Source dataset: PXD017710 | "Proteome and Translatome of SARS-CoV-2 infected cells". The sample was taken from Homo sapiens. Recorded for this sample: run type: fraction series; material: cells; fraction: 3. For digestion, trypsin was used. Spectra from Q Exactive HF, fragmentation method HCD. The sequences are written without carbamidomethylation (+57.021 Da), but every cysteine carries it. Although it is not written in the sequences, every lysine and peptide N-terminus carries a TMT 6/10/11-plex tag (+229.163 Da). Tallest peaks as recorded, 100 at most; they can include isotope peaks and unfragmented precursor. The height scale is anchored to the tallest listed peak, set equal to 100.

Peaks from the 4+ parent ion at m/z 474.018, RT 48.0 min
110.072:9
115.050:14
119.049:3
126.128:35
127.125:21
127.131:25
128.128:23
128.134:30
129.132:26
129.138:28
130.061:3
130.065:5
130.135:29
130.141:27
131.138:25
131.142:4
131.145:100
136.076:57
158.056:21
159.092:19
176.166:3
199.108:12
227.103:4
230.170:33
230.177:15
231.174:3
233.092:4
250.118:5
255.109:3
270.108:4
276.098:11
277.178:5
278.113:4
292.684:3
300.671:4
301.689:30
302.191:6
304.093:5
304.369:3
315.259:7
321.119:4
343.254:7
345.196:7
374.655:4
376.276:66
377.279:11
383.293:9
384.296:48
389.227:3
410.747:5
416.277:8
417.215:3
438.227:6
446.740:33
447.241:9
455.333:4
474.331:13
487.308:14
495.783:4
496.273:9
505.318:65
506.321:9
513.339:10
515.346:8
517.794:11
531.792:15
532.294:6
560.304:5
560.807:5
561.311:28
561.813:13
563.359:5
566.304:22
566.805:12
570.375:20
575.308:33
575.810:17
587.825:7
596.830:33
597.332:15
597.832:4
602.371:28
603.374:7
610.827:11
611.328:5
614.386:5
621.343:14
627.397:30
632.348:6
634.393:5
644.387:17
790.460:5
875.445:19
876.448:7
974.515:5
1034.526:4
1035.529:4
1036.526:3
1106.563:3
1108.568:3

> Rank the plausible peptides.
LYDRDVASAAPEK, very strong

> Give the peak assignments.
y1 +K at 376.276, y2 +E at 505.318, y3 +P at 602.371, y3(2+) at 301.689, b1 +L at 343.254, b3 +YD at 621.343, b4(2+) +R at 389.227, b5(2+) +D at 446.740, b6(2+) +V at 496.273, b7(2+) +A at 531.792, b8(2+) +S at 575.308, b9(2+) +A at 610.827, y2-H2O at 487.308, y3-H2O(2+) at 292.684, b5-NH3 at 875.445, b5-NH3(2+) at 438.227, b6-NH3 at 974.515, b8-H2O(2+) at 566.304, a1 at 315.259, int(PE-CO) at 199.108, int(PE) at 227.103, Imm-Y at 136.076, intact tag at 230.170, reporter at 126.128, reporter at 127.125, reporter at 127.131, reporter at 128.128, reporter at 128.134, reporter at 129.132, reporter at 129.138, reporter at 130.135, reporter at 130.141, reporter at 131.138, reporter at 131.142, reporter at 131.145, intact tag+i at 231.174, y3(2+)+i at 302.191, y1+i at 377.279, b5(2+)+i at 447.241, y2+i at 506.321, b7(2+)+i at 532.294, b8-H2O(2+)+i at 566.805, b8(2+)+i at 575.810, y3+i at 603.374, b9(2+)+i at 611.328, b5-NH3+i at 876.448

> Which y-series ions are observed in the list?
y1, y2 and y3.